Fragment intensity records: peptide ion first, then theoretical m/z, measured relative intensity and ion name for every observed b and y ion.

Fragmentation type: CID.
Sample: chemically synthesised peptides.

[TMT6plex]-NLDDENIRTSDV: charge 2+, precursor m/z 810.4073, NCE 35
(344.213 60) (b1);
(457.297 50) (b2);
(572.324 350) (b3);
(577.294 20) (y5);
(600.315 110) (b8++);
(650.838 30) (b9++);
(687.351 460) (b4);
(690.378 30) (y6);
(694.354 50) (b10++);
(751.868 999) (b11++);
(804.421 20) (y7);
(816.394 100) (b5);
(930.437 90) (b6);
(933.464 310) (y8);
(1043.521 70) (b7);
(1048.491 270) (y9);
(1163.517 50) (y10);
(1276.602 40) (y11)

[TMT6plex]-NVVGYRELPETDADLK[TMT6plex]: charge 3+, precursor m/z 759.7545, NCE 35
(344.213 70) (b1);
(376.276 90) (y1);
(443.282 110) (b2);
(459.772 40) (b6++);
(489.360 679) (y2);
(510.774 60) (y7++);
(524.293 80) (b7++);
(542.350 80) (b3);
(559.301 40) (y8++);
(580.835 70) (b8++);
(599.371 50) (b4);
(604.387 70) (y3);
(615.843 10) (y9++);
(629.361 50) (b9++);
(675.424 350) (y4);
(680.364 30) (y10++);
(693.883 150) (b10++);
(744.406 30) (b11++);
(762.435 20) (b5);
(790.451 60) (y5);
(801.920 819) (b12++);
(837.438 60) (b13++);
(839.946 20) (y12++);
(868.457 90) (y13++);
(891.498 130) (y6);
(894.952 999) (b14++);
(918.536 170) (b6);
(951.494 60) (b15++);
(967.525 100) (y15++);
(1020.541 10) (y7);
(1047.578 10) (b7);
(1117.594 130) (y8);
(1160.662 60) (b8);
(1230.678 30) (y9);
(1359.720 20) (y10);
(1602.833 10) (b12);
(1788.897 20) (b14)

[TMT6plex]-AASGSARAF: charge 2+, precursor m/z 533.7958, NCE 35
(166.086 60) (y1);
(237.123 70) (y2);
(301.207 190) (b1);
(372.244 140) (b2);
(393.224 30) (y3);
(415.738 999) (b7++);
(451.256 220) (b8++);
(459.276 140) (b3);
(464.262 30) (y4);
(516.298 170) (b4);
(551.294 20) (y5);
(603.330 220) (b5);
(608.315 90) (y6);
(674.367 200) (b6);
(695.347 190) (y7);
(766.384 320) (y8)

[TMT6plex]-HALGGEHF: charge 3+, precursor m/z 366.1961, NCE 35
(166.086 90) (y1);
(184.118 60) (b1++);
(219.637 210) (b2++);
(273.619 10) (y5++);
(276.179 270) (b3++);
(303.145 50) (y2);
(304.690 120) (b4++);
(330.161 160) (y6++);
(333.200 120) (b5++);
(397.722 210) (b6++);
(438.266 709) (b2);
(466.251 320) (b7++);
(489.209 80) (y4);
(546.231 999) (y5);
(551.350 30) (b3);
(659.315 90) (y6);
(794.436 50) (b6)

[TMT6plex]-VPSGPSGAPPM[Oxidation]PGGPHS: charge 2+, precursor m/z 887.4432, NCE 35
(329.239 666) (b1);
(446.703 166) (y9++);
(513.323 83) (b3);
(551.257 999) (y6);
(554.248 250) (y12++);
(570.345 83) (b4);
(667.398 166) (b5);
(723.328 333) (y16++);
(754.430 83) (b6);
(795.345 83) (y8);
(811.451 500) (b7);
(834.922 500) (b16++);
(892.398 250) (y9);
(979.541 83) (b9);
(1223.629 666) (b11);
(1434.725 166) (b14);
(1445.648 833) (y16)

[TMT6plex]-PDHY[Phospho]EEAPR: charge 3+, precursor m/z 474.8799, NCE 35
(136.589 10) (y2++);
(172.108 20) (y3++);
(175.119 250) (y1);
(272.172 180) (y2);
(290.158 370) (b3++);
(301.151 60) (y5++);
(327.223 30) (b1);
(343.209 300) (y3);
(411.673 330) (b4++);
(422.665 90) (y6++);
(442.250 999) (b2);
(491.195 200) (y7++);
(540.715 340) (b6++);
(548.708 60) (y8++);
(576.234 230) (b7++);
(579.309 430) (b3);
(601.294 410) (y5);
(624.760 230) (b8++);
(822.339 20) (b4);
(844.324 210) (y6)

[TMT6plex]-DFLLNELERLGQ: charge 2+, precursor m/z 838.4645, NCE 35
(345.197 460) (b1);
(473.283 260) (y4);
(492.266 340) (b2);
(602.326 80) (y5);
(605.350 509) (b3);
(666.370 100) (y11++);
(680.377 779) (b9++);
(715.410 400) (y6);
(718.434 509) (b4);
(736.919 330) (b10++);
(765.430 999) (b11++);
(832.477 40) (b5);
(844.452 40) (y7);
(958.495 410) (y8);
(961.519 500) (b6);
(1071.579 450) (y9);
(1074.603 240) (b7);
(1184.663 310) (y10);
(1203.646 390) (b8);
(1331.732 519) (y11);
(1359.747 10) (b9);
(1472.831 10) (b10);
(1529.853 40) (b11)

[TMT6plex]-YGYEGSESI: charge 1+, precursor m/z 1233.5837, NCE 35
(393.234 100) (b1);
(450.255 110) (b2);
(613.318 270) (b3);
(742.361 659) (b4);
(799.382 230) (b5);
(841.357 10) (y8);
(886.414 350) (b6);
(1015.457 999) (b7);
(1102.489 559) (b8)

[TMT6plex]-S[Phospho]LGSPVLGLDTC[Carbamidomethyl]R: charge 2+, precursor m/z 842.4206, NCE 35
(335.150 40) (y2);
(397.169 170) (b1);
(417.711 20) (y7++);
(436.197 719) (y3);
(510.253 20) (b2);
(515.771 40) (y9++);
(551.224 210) (y4);
(567.274 140) (b3);
(587.798 40) (y11++);
(654.306 130) (b4);
(664.308 80) (y5);
(721.330 500) (y6);
(751.359 80) (b5);
(834.414 200) (y7);
(850.427 80) (b6);
(933.482 60) (y8);
(963.511 240) (b7);
(1020.533 40) (b8);
(1030.535 999) (y9);
(1117.567 170) (y10);
(1133.617 130) (b9);
(1174.589 310) (y11);
(1248.644 340) (b10);
(1287.673 370) (y12);
(1509.722 50) (b12)

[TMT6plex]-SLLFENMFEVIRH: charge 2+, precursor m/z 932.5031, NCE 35
(312.178 30) (y2);
(317.202 140) (b1);
(400.724 10) (y6++);
(425.262 30) (y3);
(430.286 260) (b2);
(466.245 10) (y7++);
(523.266 20) (y8++);
(524.330 130) (y4);
(543.370 340) (b3);
(653.373 80) (y5);
(661.322 30) (y10++);
(690.439 280) (b4);
(717.864 50) (y11++);
(774.406 50) (y12++);
(800.441 200) (y6);
(819.481 759) (b5);
(854.968 999) (b12++);
(933.524 40) (b6);
(1045.525 310) (y8);
(1064.565 190) (b7);
(1174.567 240) (y9);
(1211.633 100) (b8);
(1321.636 350) (y10);
(1340.676 290) (b9);
(1434.720 210) (y11);
(1439.744 190) (b10);
(1547.804 90) (y12);
(1552.828 110) (b11);
(1708.929 220) (b12)

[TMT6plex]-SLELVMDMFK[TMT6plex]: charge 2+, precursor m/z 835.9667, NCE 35
(317.202 100) (b1);
(376.276 270) (y1);
(430.286 110) (b2);
(523.344 190) (y2);
(556.806 20) (y7++);
(559.329 609) (b3);
(654.385 999) (y3);
(672.413 500) (b4);
(769.412 290) (y4);
(771.481 549) (b5);
(900.452 500) (y5);
(902.522 210) (b6);
(999.520 340) (y6);
(1017.549 879) (b7);
(1112.604 310) (y7);
(1148.589 140) (b8);
(1241.647 150) (y8);
(1295.658 150) (b9);
(1354.731 90) (y9)

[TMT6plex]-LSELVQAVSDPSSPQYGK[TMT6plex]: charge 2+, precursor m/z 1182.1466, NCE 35
(376.276 10) (y1);
(430.286 10) (b2);
(433.297 30) (y2);
(559.329 90) (b3);
(596.361 40) (y3);
(672.413 120) (b4);
(771.481 140) (b5);
(821.472 180) (y5);
(899.540 160) (b6);
(908.504 60) (y6);
(970.577 200) (b7);
(995.536 20) (y7);
(1069.646 240) (b8);
(1092.589 999) (y8);
(1156.677 70) (b9);
(1207.616 50) (y9);
(1271.704 589) (b10);
(1294.648 210) (y10);
(1393.716 80) (y11);
(1455.789 20) (b12);
(1464.753 60) (y12);
(1542.821 20) (b13);
(1592.812 30) (y13);
(1691.880 30) (y14);
(1804.964 10) (y15);
(1930.996 10) (b16)

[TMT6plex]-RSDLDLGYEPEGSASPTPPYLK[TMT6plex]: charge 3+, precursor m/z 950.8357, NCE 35
(294.669 20) (b3++);
(375.242 60) (y4++);
(376.276 150) (y1);
(386.271 20) (b1);
(408.724 180) (b5++);
(423.768 649) (y5++);
(465.266 30) (b6++);
(473.303 20) (b2);
(489.360 140) (y2);
(493.777 40) (b7++);
(522.818 70) (y7++);
(566.334 40) (y8++);
(575.309 50) (b8++);
(588.330 100) (b3);
(639.830 300) (b9++);
(645.369 20) (y10++);
(652.423 110) (y3);
(673.880 20) (y11++);
(688.356 40) (b10++);
(701.414 20) (b4);
(738.401 30) (y12++);
(749.476 290) (y4);
(752.878 280) (b11++);
(781.388 90) (b12++);
(786.927 340) (y13++);
(816.441 410) (b5);
(824.904 150) (b13++);
(846.529 999) (y5);
(851.448 180) (y14++);
(860.423 370) (b14++);
(903.939 989) (b15++);
(929.525 290) (b6);
(932.980 80) (y15++);
(961.491 10) (y16++);
(986.547 50) (b7);
(1002.989 709) (b17++);
(1018.033 120) (y17++);
(1044.629 689) (y7);
(1051.516 40) (b18++);
(1075.546 20) (y18++);
(1131.661 250) (y8);
(1132.088 140) (y19++);
(1149.610 100) (b8);
(1181.574 60) (b20++);
(1189.602 30) (y20++);
(1202.698 100) (y9);
(1238.116 100) (b21++);
(1278.653 350) (b9);
(1289.730 40) (y10);
(1346.752 150) (y11);
(1504.748 40) (b11);
(1561.770 20) (b12);
(1572.847 80) (y13);
(1648.802 20) (b13);
(1701.890 20) (y14);
(1719.839 70) (b14);
(1806.871 100) (b15)

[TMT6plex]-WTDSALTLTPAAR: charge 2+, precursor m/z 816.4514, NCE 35
(414.246 100) (y4);
(416.250 140) (b1);
(515.294 90) (y5);
(517.297 50) (b2);
(628.378 70) (y6);
(632.324 939) (b3);
(719.356 90) (b4);
(729.425 150) (y7);
(790.393 180) (b5);
(842.509 110) (y8);
(903.477 170) (b6);
(913.547 100) (y9);
(1000.579 999) (y10);
(1004.525 110) (b7);
(1115.605 150) (y11);
(1117.609 100) (b8);
(1216.653 310) (y12);
(1218.657 200) (b9);
(1386.747 20) (b11);
(1457.784 50) (b12)